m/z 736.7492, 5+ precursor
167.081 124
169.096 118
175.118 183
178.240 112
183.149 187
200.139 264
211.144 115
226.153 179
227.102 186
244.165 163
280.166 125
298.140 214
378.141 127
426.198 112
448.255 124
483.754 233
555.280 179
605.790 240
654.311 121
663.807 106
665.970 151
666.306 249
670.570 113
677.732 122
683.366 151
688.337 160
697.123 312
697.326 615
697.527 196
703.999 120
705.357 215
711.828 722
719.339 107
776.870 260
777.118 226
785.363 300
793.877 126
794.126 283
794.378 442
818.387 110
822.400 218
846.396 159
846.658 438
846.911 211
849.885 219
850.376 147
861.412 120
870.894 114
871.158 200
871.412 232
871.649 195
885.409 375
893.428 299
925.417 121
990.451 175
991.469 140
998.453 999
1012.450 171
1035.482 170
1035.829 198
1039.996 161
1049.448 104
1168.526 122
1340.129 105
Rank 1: AKPLS(+79.97)PEAQPKEEAKPEAEFPDEDEETRLYR
Match confidence: high, 90%
Other candidates: none in contention
Theoretical neutral mass: 3678.7091 Da
Intensity explained: 37%
Bonds covered: 10 of 30
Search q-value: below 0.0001
Protein match: RNA-binding protein 33 (Rbm33, Q9CXK9)
Species: Mus musculus
Observed mass: 3678.710 Da
Stretches of unproven order: A1-K2, P3-Q9, P10-K15, P16-E17, P21-D22, E23-D24, E25-Y30
Peak assignments:
167.081 124 n/a
169.096 118 n/a
175.118 183 y1
178.240 112 n/a
183.149 187 n/a
200.139 264 b2
211.144 115 n/a
226.153 179 n/a
227.102 186 n/a
244.165 163 n/a
280.166 125 b3-NH3
298.140 214 int(PEA)
378.141 127 int(PLS(+79.97))
426.198 112 int(PEAQ)
448.255 124 n/a
483.754 233 y7++
555.280 179 int(PKEEA)
605.790 240 y9++
654.311 121 n/a
663.807 106 n/a
665.970 151 y16+++
666.306 249 y16+++ isotope
670.570 113 n/a
677.732 122 n/a
683.366 151 n/a
688.337 160 n/a
697.123 312 n/a
697.326 615 n/a
697.527 196 n/a
703.999 120 n/a
705.357 215 n/a
711.828 722 y11++
719.339 107 n/a
776.870 260 n/a
777.118 226 n/a
785.363 300 y12++
793.877 126 n/a
794.126 283 n/a
794.378 442 n/a
818.387 110 n/a
822.400 218 n/a
846.396 159 n/a
846.658 438 n/a
846.911 211 n/a
849.885 219 y13++
850.376 147 n/a
861.412 120 n/a
870.894 114 n/a
871.158 200 n/a
871.412 232 n/a
871.649 195 n/a
885.409 375 y14++
893.428 299 y22+++
925.417 121 n/a
990.451 175 n/a
991.469 140 n/a
998.453 999 y16++
1012.450 171 n/a
1035.482 170 n/a
1035.829 198 n/a
1039.996 161 n/a
1049.448 104 n/a
1168.526 122 n/a
1340.129 105 n/a

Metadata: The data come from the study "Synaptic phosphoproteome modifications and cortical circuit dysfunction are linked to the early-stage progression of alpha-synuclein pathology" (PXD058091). The material is from Mus musculus. Sample conditions: strain: C57; material: sensorimotor cortex homogenate; treatment: alpha-synuclein preformed fibrils; time: 3 months post-injection; extract: phosphopeptide enrichment (PolyMAC). Digest: trypsin. Spectra from Orbitrap Fusion Lumos, fragmentation method HCD.